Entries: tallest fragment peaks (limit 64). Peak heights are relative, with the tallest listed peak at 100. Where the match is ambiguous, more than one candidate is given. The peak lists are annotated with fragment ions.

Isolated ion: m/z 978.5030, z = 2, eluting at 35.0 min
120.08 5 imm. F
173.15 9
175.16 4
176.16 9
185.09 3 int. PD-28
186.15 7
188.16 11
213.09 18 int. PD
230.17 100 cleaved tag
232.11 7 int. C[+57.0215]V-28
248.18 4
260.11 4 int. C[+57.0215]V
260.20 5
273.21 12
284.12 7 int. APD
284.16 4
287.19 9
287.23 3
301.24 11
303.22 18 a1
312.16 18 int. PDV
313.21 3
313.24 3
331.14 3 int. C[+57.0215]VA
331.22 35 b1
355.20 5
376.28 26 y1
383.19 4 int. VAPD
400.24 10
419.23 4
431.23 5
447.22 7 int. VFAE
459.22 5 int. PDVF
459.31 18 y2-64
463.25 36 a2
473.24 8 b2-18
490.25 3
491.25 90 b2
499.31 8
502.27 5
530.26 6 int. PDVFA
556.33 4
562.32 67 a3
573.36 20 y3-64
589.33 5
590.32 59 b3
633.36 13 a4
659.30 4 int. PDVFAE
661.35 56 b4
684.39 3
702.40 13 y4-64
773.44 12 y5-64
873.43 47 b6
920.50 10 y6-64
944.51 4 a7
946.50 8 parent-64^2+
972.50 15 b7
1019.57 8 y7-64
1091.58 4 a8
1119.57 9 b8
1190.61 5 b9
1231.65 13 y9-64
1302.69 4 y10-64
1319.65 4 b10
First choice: [+229.1629]-TC[+57.0215]VAPDVFAENM[+15.9949]K[+229.1629]
Match probability: 99%
Also possible: -
Error: +0.8 ppm | Bonds covered: 10 of 12 | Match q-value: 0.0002 | Organism: Rattus norvegicus | Observed mass: 1954.991 Da | Residues whose order the peaks leave open: P5-D6, N11-M12

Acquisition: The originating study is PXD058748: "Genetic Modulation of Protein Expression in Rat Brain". The sample is from Rattus norvegicus. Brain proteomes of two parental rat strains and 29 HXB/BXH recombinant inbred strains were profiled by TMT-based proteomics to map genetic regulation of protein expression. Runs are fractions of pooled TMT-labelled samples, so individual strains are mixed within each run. Conditions of this sample: material: whole brain. The proteins had been digested by trypsin. Spectra were recorded on Orbitrap Fusion using HCD fragmentation.